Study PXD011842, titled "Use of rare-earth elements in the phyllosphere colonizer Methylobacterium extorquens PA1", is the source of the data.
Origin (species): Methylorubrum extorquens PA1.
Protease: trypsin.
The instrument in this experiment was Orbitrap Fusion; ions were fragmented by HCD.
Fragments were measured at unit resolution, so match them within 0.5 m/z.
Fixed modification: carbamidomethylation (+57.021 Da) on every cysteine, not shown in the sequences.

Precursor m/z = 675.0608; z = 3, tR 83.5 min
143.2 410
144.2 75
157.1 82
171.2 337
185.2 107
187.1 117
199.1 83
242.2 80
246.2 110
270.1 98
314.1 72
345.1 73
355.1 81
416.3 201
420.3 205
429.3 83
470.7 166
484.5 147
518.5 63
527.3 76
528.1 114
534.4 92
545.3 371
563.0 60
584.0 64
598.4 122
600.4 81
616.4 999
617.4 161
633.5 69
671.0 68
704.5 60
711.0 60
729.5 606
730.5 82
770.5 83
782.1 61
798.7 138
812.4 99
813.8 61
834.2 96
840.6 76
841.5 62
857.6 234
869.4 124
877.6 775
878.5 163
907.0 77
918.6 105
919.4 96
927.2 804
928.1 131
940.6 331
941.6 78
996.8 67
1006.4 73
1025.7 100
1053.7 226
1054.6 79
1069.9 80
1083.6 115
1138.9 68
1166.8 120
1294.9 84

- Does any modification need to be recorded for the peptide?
  No, there is none to report.

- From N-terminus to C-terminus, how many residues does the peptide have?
  Residue count: 19.

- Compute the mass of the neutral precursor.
  2022.161 Da, i.e. (m/z − 1.00728) × 3.

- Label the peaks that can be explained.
  246.2  y2
416.3  y4
545.3  y5
616.4  y6
729.5  y7
857.6  y8
429.3  y8++
1083.6  y10
798.7  y14++
834.2  y15++
877.6  y16++
927.2  y17++
171.2  b2
270.1  b3
940.6  b9
470.7  b9++
1053.7  b10
1166.8  b11
584.0  b11++
1294.9  b12
704.5  b13++
157.1  y1-H2O
518.5  b10-H2O++
143.2  a2
242.2  a3
617.4  y6 13C
730.5  y7 13C
941.6  b9 13C
1054.6  b10 13C

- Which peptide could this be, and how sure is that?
  AVVSANRLELLQIAEAVAR, probability 99%

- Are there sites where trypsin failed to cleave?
  No cut occurred after R7, so the count is 1.

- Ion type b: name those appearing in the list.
  b2, b3, b9, b10, b11, b12 and b13.

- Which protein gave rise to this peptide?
  Transcription termination/antitermination protein NusA (nusA, A0A2N9AQV6), residues 2 to 20.